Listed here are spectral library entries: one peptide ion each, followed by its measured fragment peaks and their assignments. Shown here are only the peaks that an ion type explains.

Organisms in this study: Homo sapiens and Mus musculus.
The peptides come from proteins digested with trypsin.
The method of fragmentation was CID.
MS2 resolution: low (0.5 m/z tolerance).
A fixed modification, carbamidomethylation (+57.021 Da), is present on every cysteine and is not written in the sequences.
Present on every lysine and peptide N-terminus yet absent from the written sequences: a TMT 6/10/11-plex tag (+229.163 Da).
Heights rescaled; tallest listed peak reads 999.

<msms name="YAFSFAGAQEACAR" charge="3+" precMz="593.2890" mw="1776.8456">
<Mz>175.18 246.18 367.70 403.27 406.10 407.03 431.69 467.33 477.15 478.27 487.36 522.75 540.78 606.25 611.26 612.34 651.50 680.32 681.32 687.01 698.36 717.25 766.67 802.61 805.38 806.47 916.47 917.57 933.39 973.46 974.64 1044.40 1045.60</Mz>
<intensity>23 67 85 50 304 55 122 85 455 105 634 715 23 364 59 15 999 45 13 646 68 40 81 148 56 12 168 68 23 99 20 128 45</intensity>
<assignment>"y1+" "y2+" "y6++" "y7++" "y3+" "y3+ iso1" "y8++" "y9++" "y4+" "y4+ iso1" "b7++" "b8++" "y10++" "y5+" "b3+" "b3+ iso1" "b10++" "b4-H2O+" "b4-H2O+ iso1" "b11++" "b4+" "y6-NH3+" "b12++" "b13++" "y7+" "y7+ iso1" "b6+" "b6+ iso1" "y9+" "b7+" "b7+ iso1" "b8+" "b8+ iso1"</assignment>
</msms>
Estimated confidence: high

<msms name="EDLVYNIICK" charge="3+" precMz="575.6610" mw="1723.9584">
<Mz>268.57 325.20 376.12 377.31 381.57 438.76 482.44 536.19 537.20 538.92 595.41 649.27 675.66 963.39 1076.59 1077.61 1189.50</Mz>
<intensity>47 165 159 20 38 44 105 543 132 999 843 351 120 110 133 28 34</intensity>
<assignment>"y2++" "y3++" "y1+" "y1+ iso1" "y4++" "y5++" "b6++" "y2+" "y2+ iso1" "b7++" "b8++" "y3+" "b9++" "b6+" "b7+" "b7+ iso1" "b8+"</assignment>
</msms>
Estimated confidence: high